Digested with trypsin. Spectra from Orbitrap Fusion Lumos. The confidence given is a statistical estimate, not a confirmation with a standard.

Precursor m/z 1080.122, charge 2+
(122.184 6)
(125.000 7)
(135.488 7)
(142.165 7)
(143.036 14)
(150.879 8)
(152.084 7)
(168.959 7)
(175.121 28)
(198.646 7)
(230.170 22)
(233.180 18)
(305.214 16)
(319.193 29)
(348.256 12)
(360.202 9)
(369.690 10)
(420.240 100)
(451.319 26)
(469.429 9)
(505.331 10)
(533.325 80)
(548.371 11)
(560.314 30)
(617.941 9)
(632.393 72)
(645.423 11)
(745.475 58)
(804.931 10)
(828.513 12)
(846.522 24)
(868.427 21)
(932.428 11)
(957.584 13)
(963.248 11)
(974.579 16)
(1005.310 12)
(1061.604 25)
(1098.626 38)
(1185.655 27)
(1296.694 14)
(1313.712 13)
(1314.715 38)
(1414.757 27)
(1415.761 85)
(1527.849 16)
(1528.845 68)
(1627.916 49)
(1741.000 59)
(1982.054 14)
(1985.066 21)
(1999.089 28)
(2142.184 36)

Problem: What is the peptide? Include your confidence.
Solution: [TMTpro]-DIVLTQSPASLAVSLGQR [99%]

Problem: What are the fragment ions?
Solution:
175.121,y1
360.202,y3
560.314,y5
1098.626,y11
1185.655,y12
1313.712,y13
1414.757,y14
1527.849,y15
420.240,b1
533.325,b2
632.393,b3
745.475,b4
846.522,b5
974.579,b6
1061.604,b7
1296.694,y13-NH3
828.513,b5-H2O
505.331,a2
305.214,whole tag